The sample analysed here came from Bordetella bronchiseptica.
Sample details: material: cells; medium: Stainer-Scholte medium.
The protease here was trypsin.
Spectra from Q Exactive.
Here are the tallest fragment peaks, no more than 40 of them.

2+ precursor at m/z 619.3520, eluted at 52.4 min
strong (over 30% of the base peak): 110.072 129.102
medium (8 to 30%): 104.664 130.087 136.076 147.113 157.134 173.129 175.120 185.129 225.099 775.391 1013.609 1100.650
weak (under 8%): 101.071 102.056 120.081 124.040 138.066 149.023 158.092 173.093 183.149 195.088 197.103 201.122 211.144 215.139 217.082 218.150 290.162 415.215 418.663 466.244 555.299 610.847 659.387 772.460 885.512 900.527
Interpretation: HSLQIEINRK
P(correct): 0.99
Formula: C53H92N18O16; Theoretical neutral mass: 1236.6939 Da; Precursor mass error: -3.6 ppm; Matched intensity: 61%; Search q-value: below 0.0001; From protein: N-formylglutamate amidohydrolase (L490_1739, A0ABR4RFR1); Organism: Bordetella bronchiseptica; Measured neutral mass: 1236.689 Da
Interpreted peaks:
m/z 101.071: immonium Q
m/z 102.056: immonium E
m/z 110.072: immonium H
m/z 129.102: y1-H2O+
m/z 130.087: y1-NH3+
m/z 147.113: y1+
m/z 173.129: internal SL-CO
m/z 197.103: a2+
m/z 201.122: internal SL
m/z 225.099: b2+
m/z 290.162: b5++
m/z 466.244: b4+
m/z 610.847: parent-NH3++
m/z 659.387: y5+
m/z 772.460: y6+
m/z 900.527: y7+
m/z 1013.609: y8+
m/z 1100.650: y9+